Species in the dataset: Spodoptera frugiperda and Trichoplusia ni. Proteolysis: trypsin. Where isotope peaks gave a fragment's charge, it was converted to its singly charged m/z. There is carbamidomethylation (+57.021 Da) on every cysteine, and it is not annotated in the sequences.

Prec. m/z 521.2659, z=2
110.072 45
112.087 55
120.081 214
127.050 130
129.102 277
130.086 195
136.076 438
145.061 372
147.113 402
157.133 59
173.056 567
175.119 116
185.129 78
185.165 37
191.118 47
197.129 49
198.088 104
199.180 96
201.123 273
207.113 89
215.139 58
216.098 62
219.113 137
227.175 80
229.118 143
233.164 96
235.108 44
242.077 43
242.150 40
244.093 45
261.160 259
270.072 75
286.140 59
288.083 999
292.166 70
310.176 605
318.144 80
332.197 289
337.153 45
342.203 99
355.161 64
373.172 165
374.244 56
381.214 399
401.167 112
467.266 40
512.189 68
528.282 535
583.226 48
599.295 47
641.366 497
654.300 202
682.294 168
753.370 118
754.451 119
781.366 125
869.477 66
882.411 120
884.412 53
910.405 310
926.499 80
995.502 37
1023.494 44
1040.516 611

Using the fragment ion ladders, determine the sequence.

Precursor m/z = 521.2659, charge = 2+, neutral mass = 1040.517 Da.

The y series is read from the C-terminus and starts from water plus a proton (19.018):
y1 147.113: +128.095 = K
y2 310.176: +163.063 = Y
y3 381.214: +71.038 = A
y4 528.282: +147.068 = F
y5 641.366: +113.084 = L/I
y6 754.451: +113.085 = L/I
y7 869.477: +115.026 = D
y8 926.499: +57.022 = G
MH+ minus the last y ion: 115.03 = maybe D

Reading the b ions from the N-terminus, with a proton (1.007) as the start:
b2 173.056: +172.049 = a gap consistent with D + G
b3 288.083: +115.027 = D
b4 401.167: +113.084 = L/I

These steps get as far as (115.03 Da)GDLLFAYK, leaving the gaps open. L = Leu or Ile.

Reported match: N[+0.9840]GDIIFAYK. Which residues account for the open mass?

N[+0.9840] weighs 115.027, for the gap of 115.03.
Calculated mass 1040.518 Da; observed 1040.517 Da.

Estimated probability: 99%
Annotated peaks: 120.081 imm(F), 129.102 y1-H2O, 130.086 y1-NH3, 136.076 imm(Y), 145.061 a2, 147.113 y1, 173.056 b2, 191.118 FA-CO internal, 199.180 II-CO internal, 201.123 DI-CO internal, 207.113 AY-CO internal, 219.113 FA internal, 227.175 II internal, 229.118 DI internal, 233.164 IF-CO internal, 235.108 AY internal, 261.160 IF internal, 270.072 b3-H2O, 286.140 GDI internal, 288.083 b3, 292.166 y2-H2O, 310.176 y2, 332.197 IFA internal, 342.203 DII internal, 373.172 a4, 374.244 IIF internal, 381.214 y3, 401.167 b4, 528.282 y4, 641.366 y5, 754.451 y6, 869.477 y7, 926.499 y8